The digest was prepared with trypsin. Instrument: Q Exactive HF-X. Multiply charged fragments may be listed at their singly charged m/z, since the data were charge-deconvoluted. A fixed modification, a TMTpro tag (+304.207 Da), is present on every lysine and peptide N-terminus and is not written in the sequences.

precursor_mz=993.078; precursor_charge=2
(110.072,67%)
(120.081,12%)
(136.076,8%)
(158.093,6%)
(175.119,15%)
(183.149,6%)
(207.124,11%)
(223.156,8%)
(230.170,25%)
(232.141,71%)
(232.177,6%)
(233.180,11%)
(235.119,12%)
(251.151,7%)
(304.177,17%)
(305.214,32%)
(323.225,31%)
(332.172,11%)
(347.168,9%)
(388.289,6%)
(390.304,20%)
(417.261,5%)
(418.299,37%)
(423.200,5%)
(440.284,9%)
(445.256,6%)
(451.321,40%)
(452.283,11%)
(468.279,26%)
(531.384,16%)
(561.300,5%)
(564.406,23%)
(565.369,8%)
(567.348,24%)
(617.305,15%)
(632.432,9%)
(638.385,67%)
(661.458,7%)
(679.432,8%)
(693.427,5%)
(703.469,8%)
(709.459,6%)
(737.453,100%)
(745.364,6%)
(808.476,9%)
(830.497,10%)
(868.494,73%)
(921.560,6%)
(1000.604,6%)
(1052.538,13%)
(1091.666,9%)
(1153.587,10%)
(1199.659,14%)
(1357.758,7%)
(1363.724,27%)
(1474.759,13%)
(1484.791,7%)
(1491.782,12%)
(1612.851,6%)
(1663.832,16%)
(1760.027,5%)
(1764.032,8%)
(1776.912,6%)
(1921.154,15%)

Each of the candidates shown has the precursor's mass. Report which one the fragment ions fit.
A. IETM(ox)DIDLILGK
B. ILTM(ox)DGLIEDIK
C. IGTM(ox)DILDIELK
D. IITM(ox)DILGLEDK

B (ILTM(ox)DGLIEDIK). b and y ions matched: 2 for A, 9 for B, 4 for C and 6 for D.

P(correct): 99%
Assignments: 451.32 -> y1, 418.30 -> b1, 305.21 -> intact tag, 564.41 -> y2, 390.30 -> a1, 531.38 -> b2, 830.50 -> b5-CH4SO, 632.43 -> b3, 808.48 -> y4, 1091.67 -> y7, 679.43 -> y3, 1357.76 -> b10-CH4SO, 1000.60 -> b7-CH4SO, 921.56 -> y5